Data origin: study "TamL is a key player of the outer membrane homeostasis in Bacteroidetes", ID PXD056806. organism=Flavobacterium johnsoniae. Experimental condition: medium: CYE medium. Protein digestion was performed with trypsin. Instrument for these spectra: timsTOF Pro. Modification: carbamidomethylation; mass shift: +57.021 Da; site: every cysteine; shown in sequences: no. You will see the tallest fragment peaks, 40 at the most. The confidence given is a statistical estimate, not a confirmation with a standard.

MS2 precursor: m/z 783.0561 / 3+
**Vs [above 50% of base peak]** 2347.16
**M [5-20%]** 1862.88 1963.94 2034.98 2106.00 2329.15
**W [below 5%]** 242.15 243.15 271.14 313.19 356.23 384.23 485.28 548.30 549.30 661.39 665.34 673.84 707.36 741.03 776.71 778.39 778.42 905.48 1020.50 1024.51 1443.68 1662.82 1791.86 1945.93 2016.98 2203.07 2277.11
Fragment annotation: 548.30: y5 | 661.39: y6 | 1662.82: y14 | 1791.86: y15 | 1862.88: y16 | 1963.94: y17 | 2034.98: y18 | 2106.00: y19 | 242.15: b3 | 313.19: b4 | 384.23: b5 | 485.28: b6 | 1443.68: b14 | 1945.93: y17-H2O | 2016.98: y18-H2O | 2347.16: precursor
Candidate: AGLAATAESYKQHN(deam)QDLINSSK (prob. 0.45) / AGLAATAESYKQ(deam)HNQDLINSSK (prob. 0.25) / AGLAATAESYKQHNQ(deam)DLINSSK (prob. 0.10)
Localization is not certain.
Neutral mass: 2346.146 Da